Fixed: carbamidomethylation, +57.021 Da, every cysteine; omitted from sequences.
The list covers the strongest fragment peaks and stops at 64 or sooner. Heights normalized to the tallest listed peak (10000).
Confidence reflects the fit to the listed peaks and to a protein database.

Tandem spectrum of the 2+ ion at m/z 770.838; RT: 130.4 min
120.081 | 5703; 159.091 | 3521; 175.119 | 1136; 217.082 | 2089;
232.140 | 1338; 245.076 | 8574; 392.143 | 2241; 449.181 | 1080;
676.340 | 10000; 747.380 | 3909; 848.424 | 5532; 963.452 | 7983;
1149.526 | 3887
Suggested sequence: DEFWDTAPAFEGR, 0.99
PTMs: none | Elemental formula: C70H93N17O23 | Calculated mass: 1539.6630 Da | Backbone bonds with an ion: 8 of 12 | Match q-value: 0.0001 | Stretches of unproven order: D1-E2, P8-E11
Annotated peaks: 120.081 is Imm-F | 159.091 is Imm-W | 175.119 is y1 | 217.082 is a2 | 232.140 is y2 | 245.076 is b2 | 392.143 is b3 | 449.181 is int(FWD) | 676.340 is y6 | 747.380 is y7 | 848.424 is y8 | 963.452 is y9 | 1149.526 is y10

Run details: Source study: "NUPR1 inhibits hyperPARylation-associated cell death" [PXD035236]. Origin (species): Homo sapiens. The sample: strain: MiaPaCa-2; material: cell lysate immunoprecipitate; genotype: GFP-NUPR1 overexpression; treatment: control (complete DMEM); time: 24 h; extract: anti-GFP immunoprecipitation (GFP-Trap). The peptides come from proteins digested with trypsin. Fragmentation: HCD; instrument: Q Exactive Plus.